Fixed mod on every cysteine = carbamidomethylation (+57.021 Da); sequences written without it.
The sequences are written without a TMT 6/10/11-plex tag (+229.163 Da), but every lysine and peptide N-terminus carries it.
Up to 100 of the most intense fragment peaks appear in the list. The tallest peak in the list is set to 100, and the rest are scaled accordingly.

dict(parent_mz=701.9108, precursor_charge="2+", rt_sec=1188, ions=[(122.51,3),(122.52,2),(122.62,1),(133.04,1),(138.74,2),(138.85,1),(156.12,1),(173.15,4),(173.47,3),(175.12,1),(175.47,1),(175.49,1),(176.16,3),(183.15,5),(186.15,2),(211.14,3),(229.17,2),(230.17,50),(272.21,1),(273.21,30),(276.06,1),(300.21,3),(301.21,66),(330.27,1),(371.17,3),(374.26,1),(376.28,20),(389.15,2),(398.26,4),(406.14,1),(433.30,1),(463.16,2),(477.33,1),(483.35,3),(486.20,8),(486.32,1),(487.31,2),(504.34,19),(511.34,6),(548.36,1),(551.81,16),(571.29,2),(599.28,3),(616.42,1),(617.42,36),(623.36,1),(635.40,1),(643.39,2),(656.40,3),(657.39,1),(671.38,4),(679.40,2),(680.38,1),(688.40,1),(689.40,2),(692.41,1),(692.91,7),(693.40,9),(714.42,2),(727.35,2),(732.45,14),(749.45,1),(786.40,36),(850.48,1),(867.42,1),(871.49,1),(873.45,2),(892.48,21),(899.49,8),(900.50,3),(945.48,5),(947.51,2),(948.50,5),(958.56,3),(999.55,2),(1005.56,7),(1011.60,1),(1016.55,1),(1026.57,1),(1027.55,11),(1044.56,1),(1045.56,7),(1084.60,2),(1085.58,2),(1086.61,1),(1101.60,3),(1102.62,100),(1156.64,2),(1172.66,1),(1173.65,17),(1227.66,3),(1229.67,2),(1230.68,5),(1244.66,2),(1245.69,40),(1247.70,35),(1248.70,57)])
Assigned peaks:
376.28,y1
504.34,y2
617.42,y3
732.45,y4
892.48,y5
1005.56,y6
1102.62,y7
551.81,y7++
301.21,b1
398.26,b2
511.34,b3
671.38,b4
786.40,b5
899.49,b6
1027.55,b7
486.32,y2-H2O
487.31,y2-NH3
1084.60,y7-H2O
1085.58,y7-NH3
273.21,a1
483.35,a3
643.39,a4
871.49,a6
999.55,a7
692.91,precursor-H2O++
693.40,precursor-NH3++
183.15,internal-PL-CO
211.14,internal-PL
276.06,internal-CD
371.17,internal-PLC
389.15,internal-LCD
486.20,internal-PLCD
727.35,internal-PLCDIQ
133.04,imm(C(cam))
230.17,intact tag
Interpretation: APLCDIQK
Conf.: almost certain, 99%
PTMs: only the fixed ones
Matched intensity: 66%
Backbone bonds with an ion: 7 of 7
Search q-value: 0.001
Protein match: EGF-like domain-containing protein (CHLRE_12g489300v5, A0A2K3D287)
Taxon: Chlamydomonas reinhardtii
Neutral mass: 1401.807 Da
Residues whose order the peaks leave open: none

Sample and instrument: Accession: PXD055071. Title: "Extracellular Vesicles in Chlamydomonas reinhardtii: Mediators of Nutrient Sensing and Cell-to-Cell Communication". The sample originates from Chlamydomonas reinhardtii. The sample: material: extracellular vesicles from culture medium. Enzyme: trypsin. Tandem mass spectra were obtained on Orbitrap Fusion by means of HCD fragmentation.